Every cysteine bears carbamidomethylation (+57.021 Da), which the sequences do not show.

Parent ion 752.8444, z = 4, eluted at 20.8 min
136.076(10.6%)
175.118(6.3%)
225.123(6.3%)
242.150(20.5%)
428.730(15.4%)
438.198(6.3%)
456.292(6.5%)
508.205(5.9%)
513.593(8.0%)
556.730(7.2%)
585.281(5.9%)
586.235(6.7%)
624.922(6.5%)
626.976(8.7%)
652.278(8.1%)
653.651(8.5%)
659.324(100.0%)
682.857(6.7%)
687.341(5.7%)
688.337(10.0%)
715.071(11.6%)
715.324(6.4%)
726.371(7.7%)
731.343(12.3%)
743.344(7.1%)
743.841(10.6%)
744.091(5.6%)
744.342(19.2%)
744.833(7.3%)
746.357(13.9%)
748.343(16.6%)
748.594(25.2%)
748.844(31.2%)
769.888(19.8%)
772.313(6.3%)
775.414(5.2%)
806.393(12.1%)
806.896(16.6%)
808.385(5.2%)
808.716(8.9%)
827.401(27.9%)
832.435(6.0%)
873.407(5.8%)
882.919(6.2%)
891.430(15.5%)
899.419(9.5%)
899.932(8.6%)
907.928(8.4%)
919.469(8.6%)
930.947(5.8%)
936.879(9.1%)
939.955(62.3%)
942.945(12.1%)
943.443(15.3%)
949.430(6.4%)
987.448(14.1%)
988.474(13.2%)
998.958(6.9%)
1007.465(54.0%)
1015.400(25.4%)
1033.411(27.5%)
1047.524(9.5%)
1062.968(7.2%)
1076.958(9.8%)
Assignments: imm. Y at 136.076, y1 at 175.118, y8++ at 428.730, int PPQD at 438.198, y4 at 456.292, b9-H2O++ at 508.205, y14+++ at 513.593, b10-H2O++ at 556.730, b5 at 586.235, y17+++ at 626.976, y18+++ at 659.324, y12++ at 682.857, y19+++ at 688.337, y13++ at 726.371, y21+++ at 746.357, p-H2O++++ at 748.343, p-NH3++++ at 748.594, p-NH3++++ isotope at 748.844, y14++ at 769.888, b6 at 772.313, y22+++ at 808.385, y22+++ isotope at 808.716, y15++ at 827.401, y16-NH3++ at 882.919, y16++ at 891.430, y17-H2O++ at 930.947, y17++ at 939.955, y18++ at 988.474, b9-H2O at 1015.400, b9 at 1033.411, b19++ at 1076.958
Possible sequences: {"YNNGHWSSSPPQDSSSQRHPSSEPALR": "confident, 99%"}
Molecular formula: C126H186N42O45
Backbone bonds with an ion: 13 of 26
Observed mass: 3007.348 Da

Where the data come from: Sample conditions: run type: standard. Fragmentation | HCD. No biological sample was used; the peptides were synthesised.